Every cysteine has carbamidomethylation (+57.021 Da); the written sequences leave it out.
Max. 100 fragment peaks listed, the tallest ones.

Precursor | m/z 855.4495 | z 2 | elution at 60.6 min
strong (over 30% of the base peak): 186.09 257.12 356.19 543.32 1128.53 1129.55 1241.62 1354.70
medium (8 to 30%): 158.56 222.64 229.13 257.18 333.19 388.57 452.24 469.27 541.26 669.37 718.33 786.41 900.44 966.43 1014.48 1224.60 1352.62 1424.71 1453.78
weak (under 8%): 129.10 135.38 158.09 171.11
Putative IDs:
1. NAAVILNNNNEPIGTR | 55%
2. NAAVIINNNNEPLGTR | 40%
The I/L forms fit the peaks equally well.
Observed mass: 1708.884 Da
Peaks accounted for (best match):
mz,ion
158.09,a2
171.11,internal AV
186.09,b2
229.13,a3
257.12,b3
333.19,y3
356.19,b4
452.24,b5-NH3
469.27,b5
543.32,y5
786.41,y7
900.44,y8
1014.48,y9
1128.53,y10
1224.60,y11-NH3
1241.62,y11
1354.70,y12
1453.78,y13

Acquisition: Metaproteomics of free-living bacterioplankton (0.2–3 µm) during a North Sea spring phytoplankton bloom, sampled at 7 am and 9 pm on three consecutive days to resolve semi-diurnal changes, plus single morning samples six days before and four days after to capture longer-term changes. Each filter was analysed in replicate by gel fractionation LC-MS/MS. Recorded for this sample: organism: bacterioplankton community (unclassified bacteria); material: seawater, 0.2-3 µm filter fraction (free-living bacteria); setting: coastal North Sea, 1 m depth, spring phytoplankton bloom; time: sampling day 7; time of day: 9 pm (late); fraction: gel slice 19. The digest was prepared with trypsin. Instrument: Q Exactive (fragmentation by HCD).